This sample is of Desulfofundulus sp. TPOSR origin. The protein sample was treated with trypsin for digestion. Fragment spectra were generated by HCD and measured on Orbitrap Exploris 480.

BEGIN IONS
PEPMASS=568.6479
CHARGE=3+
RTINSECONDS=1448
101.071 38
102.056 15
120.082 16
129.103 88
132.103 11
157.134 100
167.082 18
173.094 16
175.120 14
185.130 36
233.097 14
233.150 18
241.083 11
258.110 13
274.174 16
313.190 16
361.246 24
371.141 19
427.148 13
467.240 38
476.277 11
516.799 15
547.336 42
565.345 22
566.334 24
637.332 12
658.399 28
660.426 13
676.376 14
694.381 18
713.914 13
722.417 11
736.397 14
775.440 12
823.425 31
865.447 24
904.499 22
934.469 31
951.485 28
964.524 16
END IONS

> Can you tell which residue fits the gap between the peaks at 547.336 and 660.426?
For a gap of 113.090, the match is leucine or isoleucine (L/I), with residue mass 113.084.

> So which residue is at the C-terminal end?
Arginine, symbol R.

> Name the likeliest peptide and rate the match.
EMQAIVKEDLPFKR
Conf.: high

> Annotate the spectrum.
y4 at 547.336, imm Q at 101.071, y11++ at 658.399, y9++ at 566.334, y7 at 904.499, b3-H2O at 371.141, y4++ at 274.174, QAI internal at 313.190, imm F at 120.082, a1 at 102.056, y8++ at 516.799, y1 at 175.120, a2 at 233.097, y12-NH3++ at 713.914, y5 at 660.426, y6 at 775.440, y12++ at 722.417

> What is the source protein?
Threonine--tRNA ligase (thrS, A0A1M6F7E6, Desulfofundulus thermosubterraneus), residues 123 to 136.